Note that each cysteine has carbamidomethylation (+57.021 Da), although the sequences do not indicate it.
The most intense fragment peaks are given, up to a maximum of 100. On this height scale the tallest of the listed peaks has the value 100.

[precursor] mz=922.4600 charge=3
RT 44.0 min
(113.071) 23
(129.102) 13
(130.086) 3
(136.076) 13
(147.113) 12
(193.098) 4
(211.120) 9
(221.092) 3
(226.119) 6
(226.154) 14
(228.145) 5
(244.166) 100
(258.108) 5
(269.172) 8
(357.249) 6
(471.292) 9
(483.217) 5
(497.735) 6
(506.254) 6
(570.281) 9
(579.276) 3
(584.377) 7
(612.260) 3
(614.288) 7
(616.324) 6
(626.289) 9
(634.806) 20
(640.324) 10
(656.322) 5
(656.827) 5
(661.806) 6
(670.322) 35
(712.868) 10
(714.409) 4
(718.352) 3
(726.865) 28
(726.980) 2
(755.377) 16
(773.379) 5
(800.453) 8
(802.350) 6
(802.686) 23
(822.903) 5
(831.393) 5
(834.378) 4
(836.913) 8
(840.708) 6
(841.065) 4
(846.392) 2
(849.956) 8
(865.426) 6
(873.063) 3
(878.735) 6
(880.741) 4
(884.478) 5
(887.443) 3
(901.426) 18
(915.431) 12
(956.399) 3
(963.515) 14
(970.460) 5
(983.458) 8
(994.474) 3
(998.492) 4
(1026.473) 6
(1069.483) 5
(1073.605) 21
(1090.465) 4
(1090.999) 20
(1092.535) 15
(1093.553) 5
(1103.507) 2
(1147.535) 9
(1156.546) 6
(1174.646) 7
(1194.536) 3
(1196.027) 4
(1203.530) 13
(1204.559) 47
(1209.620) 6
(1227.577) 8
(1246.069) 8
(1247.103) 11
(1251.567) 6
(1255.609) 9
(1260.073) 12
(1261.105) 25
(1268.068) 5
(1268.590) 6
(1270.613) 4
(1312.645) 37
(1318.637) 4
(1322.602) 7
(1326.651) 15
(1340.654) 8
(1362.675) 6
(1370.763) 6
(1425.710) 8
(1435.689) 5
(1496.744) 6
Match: (+42.01)-ARPQYPQEQEAIGYEYSEINIPK
Match probability: 0.90
Error: +8.6 ppm; Matched intensity: 37%; Protein: Sialic acid-binding Ig-like lectin 12 (SIGLEC12, Q96PQ1); Location: 573-595; Residues the ladder does not order: R2-P6, Q7-A11, Y14-E15, S17-E18
Fragment matches:
mz,ion
147.113,y1
244.166,y2
357.249,y3
471.292,y4
584.377,y5
800.453,y7
963.515,y8
1255.609,y10
1312.645,y11
656.827,y11(2+)
1425.710,y12
1326.651,y22(2+)
755.377,b6
983.458,b16(2+)
129.102,y1-H2O
130.086,y1-NH3
226.154,y2-H2O
640.324,b5-H2O
865.426,b7-H2O
994.474,b8-H2O
497.735,b8-H2O(2+)
1251.567,b10-H2O
626.289,b10-H2O(2+)
1322.602,b11-H2O
661.806,b11-H2O(2+)
1435.689,b12-H2O
718.352,b12-H2O(2+)
483.217,int(PQEQ)
612.260,int(PQEQE)
136.076,imm Y

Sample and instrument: Species sampled: Homo sapiens. Proteins were cut into peptides with trypsin. Tandem mass spectra were obtained by HCD.